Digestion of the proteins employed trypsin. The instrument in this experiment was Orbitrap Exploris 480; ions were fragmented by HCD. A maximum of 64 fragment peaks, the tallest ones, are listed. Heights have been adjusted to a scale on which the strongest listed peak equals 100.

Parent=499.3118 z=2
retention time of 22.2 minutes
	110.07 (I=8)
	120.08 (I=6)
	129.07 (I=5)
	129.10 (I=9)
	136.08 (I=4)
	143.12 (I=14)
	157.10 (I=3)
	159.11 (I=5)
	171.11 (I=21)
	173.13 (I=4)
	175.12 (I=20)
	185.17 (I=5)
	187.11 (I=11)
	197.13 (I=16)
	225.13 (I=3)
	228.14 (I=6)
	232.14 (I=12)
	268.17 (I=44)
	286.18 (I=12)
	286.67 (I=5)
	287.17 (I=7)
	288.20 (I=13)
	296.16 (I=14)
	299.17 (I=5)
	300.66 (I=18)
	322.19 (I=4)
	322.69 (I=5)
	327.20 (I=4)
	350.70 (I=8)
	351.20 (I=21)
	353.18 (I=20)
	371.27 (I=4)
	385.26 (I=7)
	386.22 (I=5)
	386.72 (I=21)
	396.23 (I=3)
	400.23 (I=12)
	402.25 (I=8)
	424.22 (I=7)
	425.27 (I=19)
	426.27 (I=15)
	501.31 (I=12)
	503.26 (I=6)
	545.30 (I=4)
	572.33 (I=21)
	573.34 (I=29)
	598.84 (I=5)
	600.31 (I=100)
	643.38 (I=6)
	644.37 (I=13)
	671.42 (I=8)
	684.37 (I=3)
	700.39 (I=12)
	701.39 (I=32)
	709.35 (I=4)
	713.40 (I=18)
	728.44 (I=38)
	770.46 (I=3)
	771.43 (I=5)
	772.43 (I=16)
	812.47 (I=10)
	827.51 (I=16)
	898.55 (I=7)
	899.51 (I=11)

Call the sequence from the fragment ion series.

The precursor is at m/z 499.3118, its charge is 2+, and its neutral mass is 996.609 Da.

With water plus a proton (19.018) as the starting point, the y ladder from the C-terminus reads:
y1 175.12: +156.10 = R
y3 402.25: +227.13 = a mass that would fit A + R, or L/I + N, or Q + V
y4 501.31: +99.06 = V
y6 671.42: +170.11 = a mass that would fit A + V, or G + L/I
y7 728.44: +57.02 = G
y8 827.51: +99.07 = V
y9 898.55: +71.04 = A
Gap from the last y ion to MH+: 99.07 = V

From a start of one proton (1.007), the b ions read from the N-terminal end:
b2 171.11: +170.10 = a mass that would fit A + V, or G + L/I
b ion 327.20: +156.09 = a mass that would fit R, or G + V

Sequence with mass gaps: VAVG[170.11]V[227.13]R.

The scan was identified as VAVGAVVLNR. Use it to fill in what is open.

170.11 = AV (calculated 170.106)
227.13 = LN (calculated 227.127)
Whole peptide: calculated 996.608 Da, measured 996.609.

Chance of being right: 0.99
Fragment annotation: y(7) at 728.44, b(2) at 171.11, y(1) at 175.12, y(8) at 827.51, a(2) at 143.12, y(4) at 501.31, y(6) at 671.42, y(3) at 402.25, y(9) at 898.55, b(4) at 327.20